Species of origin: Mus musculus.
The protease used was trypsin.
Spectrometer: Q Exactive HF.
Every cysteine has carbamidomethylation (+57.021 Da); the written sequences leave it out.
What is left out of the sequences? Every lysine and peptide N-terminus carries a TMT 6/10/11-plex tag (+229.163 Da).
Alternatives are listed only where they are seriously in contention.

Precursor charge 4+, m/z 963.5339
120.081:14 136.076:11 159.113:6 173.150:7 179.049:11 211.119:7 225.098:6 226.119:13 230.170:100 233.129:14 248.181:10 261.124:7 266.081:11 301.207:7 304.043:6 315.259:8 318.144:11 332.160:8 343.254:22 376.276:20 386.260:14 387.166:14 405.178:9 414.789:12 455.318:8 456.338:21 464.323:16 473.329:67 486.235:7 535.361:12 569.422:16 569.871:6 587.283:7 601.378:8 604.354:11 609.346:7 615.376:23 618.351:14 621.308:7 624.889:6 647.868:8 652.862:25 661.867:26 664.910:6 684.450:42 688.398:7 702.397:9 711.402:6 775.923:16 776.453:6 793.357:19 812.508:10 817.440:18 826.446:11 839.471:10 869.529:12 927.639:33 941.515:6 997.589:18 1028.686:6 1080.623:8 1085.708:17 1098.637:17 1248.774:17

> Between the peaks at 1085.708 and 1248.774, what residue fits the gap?
Difference 163.066, in line with tyrosine (Y) (residue mass 163.063).

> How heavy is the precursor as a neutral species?
The neutral mass is 3850.106 Da, from (m/z − 1.00728) × 4.

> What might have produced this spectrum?
1) ILLDQGQTHSVETPYGSVTFTVYGTPKPK, probability 99%

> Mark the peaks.
120.081 is imm(F), 136.076 is imm(Y), 225.098 is int. HS, 230.170 is cleaved tag, 233.129 is int. PY-CO, 261.124 is int. PY, 315.259 is a1, 318.144 is int. PYG, 343.254 is b1, 376.276 is y1, 405.178 is int. PYGS, 455.318 is y2-H2O, 456.338 is b2, 464.323 is y4^2, 473.329 is y2, 569.422 is b3, 609.346 is b9-H2O^2, 618.351 is b9^2, 624.889 is y7^2, 652.862 is b10-H2O^2, 661.867 is b10^2, 684.450 is b4, 702.397 is b11-H2O^2, 711.402 is b11^2, 775.923 is b12^2, 812.508 is b5, 817.440 is b13-H2O^2, 826.446 is b13^2, 869.529 is b6, 927.639 is y4, 997.589 is b7, 1028.686 is y5, 1080.623 is b8-H2O, 1085.708 is y6, 1098.637 is b8, 1248.774 is y7

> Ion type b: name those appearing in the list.
b1, b2, b3, b4, b5, b6, b7, b8, b9, b10, b11, b12 and b13.

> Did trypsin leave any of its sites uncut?
None.

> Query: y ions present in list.
y1, y2, y4, y5, y6 and y7.